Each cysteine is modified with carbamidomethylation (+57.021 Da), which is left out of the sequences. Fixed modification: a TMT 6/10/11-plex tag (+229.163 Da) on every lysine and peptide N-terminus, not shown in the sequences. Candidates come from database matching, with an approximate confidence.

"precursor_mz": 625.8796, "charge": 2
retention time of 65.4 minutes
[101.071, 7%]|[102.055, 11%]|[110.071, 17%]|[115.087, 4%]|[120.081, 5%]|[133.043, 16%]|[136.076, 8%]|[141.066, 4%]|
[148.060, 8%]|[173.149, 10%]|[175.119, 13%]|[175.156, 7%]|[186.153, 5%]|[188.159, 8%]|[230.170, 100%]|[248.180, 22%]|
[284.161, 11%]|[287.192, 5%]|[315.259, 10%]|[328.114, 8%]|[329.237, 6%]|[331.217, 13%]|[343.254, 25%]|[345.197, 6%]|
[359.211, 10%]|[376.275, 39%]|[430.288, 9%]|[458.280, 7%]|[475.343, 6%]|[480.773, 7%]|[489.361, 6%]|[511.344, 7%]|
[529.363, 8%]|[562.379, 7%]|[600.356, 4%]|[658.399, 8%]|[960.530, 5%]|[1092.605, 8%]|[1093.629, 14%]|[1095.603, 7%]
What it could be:
#1 EVAAQFK, very likely
Theoretical neutral mass: 1249.7436 Da | Matched intensity: 43% | Bond coverage: 4 of 6 | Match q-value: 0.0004 | Protein: Secretoglobin family 2A member 2 (LOC100629936, F6WF42) | Organism: Equus caballus | Precursor neutral mass: 1249.745 Da | Residues whose order the peaks leave open: Q5-F6
Fragment annotation: 101.07 = Imm-Q | 102.06 = Imm-E | 120.08 = Imm-F | 230.17 = tag ion | 331.22 = a1 | 359.21 = b1 | 376.28 = y1 | 430.29 = a2 | 458.28 = b2 | 600.36 = b4

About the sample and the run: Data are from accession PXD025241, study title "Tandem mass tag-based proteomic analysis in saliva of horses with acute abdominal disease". The sample was prepared from Equus caballus. Sample conditions: material: saliva; mixed conditions: acute abdominal disease and healthy horses with pooled internal standard. Protease: trypsin. Mass spectrometer used: Q Exactive Plus.